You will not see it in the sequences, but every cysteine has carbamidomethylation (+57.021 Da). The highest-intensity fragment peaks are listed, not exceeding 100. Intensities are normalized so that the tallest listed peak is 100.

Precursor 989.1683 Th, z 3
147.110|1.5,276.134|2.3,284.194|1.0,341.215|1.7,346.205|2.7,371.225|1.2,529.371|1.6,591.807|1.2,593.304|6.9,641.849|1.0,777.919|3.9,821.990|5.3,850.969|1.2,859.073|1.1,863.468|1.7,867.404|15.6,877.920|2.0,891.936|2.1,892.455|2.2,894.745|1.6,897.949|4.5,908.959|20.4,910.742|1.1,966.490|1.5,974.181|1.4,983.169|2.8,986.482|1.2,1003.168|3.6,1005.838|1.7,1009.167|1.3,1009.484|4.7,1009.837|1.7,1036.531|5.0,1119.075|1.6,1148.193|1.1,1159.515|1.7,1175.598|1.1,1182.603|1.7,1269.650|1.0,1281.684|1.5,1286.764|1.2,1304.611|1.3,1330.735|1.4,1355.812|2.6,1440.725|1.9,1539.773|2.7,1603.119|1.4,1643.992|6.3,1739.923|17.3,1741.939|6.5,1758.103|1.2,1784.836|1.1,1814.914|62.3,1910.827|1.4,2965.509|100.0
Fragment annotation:
m/z 147.110: y1
m/z 341.215: b3
m/z 346.205: y3
m/z 892.455: y17 2+
m/z 983.169: precursor-H2O 3+
m/z 1036.531: y11
m/z 1175.598: y22 2+
m/z 1182.603: b11
m/z 1281.684: b12
m/z 1304.611: y25-NH3 2+
Sequence: IVQTSSNPQNLVLDCFLGSGTTTSVAQK (very likely, 90%)
Theoretical neutral mass: 2964.4863 Da; Error: -1.1 ppm; Intensity explained: 7%; Bond coverage: 7 of 27; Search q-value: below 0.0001; From protein: Type III restriction-modification system subunit M (CSP5_1792, A0A1N5WEL5); Protein's organism: Cuniculiplasma divulgatum; Neutral mass: 2964.483 Da; Residues whose order the peaks leave open: I1-Q3, T4-S6, N7-L11, L13-L17, G18-V25, A26-Q27

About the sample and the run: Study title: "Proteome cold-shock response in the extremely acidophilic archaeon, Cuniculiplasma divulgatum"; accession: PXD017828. The sample under study is from Cuniculiplasma divulgatum. Recorded for this sample: strain: S5 (JCM 30642T); material: cells; medium: modified DSMZ medium 88. The enzyme used for digestion was trypsin.